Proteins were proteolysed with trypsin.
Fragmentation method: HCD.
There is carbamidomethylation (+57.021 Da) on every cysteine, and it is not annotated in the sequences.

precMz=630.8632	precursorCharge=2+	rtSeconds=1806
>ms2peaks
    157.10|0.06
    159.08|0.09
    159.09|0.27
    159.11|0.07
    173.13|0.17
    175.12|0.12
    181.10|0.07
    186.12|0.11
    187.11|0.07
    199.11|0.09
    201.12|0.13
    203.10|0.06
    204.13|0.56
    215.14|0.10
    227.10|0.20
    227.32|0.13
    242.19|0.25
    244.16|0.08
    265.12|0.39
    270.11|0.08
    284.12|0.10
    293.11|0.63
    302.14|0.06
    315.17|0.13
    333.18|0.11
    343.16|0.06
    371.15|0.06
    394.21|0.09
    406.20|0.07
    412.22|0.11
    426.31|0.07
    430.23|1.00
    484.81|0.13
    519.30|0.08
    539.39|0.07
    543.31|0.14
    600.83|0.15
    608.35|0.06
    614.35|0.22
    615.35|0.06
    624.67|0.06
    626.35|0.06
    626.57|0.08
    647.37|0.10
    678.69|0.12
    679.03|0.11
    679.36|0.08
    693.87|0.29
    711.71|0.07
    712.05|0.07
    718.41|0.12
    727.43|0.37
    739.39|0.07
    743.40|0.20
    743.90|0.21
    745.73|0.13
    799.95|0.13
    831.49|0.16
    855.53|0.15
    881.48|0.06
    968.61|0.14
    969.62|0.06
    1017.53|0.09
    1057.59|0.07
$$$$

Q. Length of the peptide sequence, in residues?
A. 11 residues long.

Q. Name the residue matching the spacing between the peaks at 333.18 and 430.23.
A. The separation is 97.05, consistent with proline (P) at residue mass 97.05.

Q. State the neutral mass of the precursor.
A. Subtract 1.00728 from the m/z and multiply the result by 2: 1259.712 Da.

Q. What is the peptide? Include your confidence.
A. YELKLAIPEGK
Confidence: high

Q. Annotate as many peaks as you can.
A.
y2-H2O 186.12
y2-NH3 187.11
internal PE-CO 199.11
y2 204.13
internal PE 227.10
internal LK 242.19
a2 265.12
internal PEG 284.12
b2 293.11
y3-H2O 315.17
y3 333.18
b3 406.20
y4-H2O 412.22
internal LKLA 426.31
y4 430.23
y9++ 484.81
y5 543.31
y6 614.35
b5 647.37
b6 718.41
y7 727.43
b7 831.49
y8 855.53
y9 968.61
b9 1057.59

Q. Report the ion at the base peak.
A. That peak, m/z 430.23, is y4: the last 4 residues (PEGK), charge 1+.

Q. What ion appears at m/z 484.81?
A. Ion: y9++. m/z: 484.81. Corresponds to the last 9 residues (LKLAIPEGK), charge 2+.

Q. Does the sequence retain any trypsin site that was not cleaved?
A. Missed cleavage count: 1; located after K4.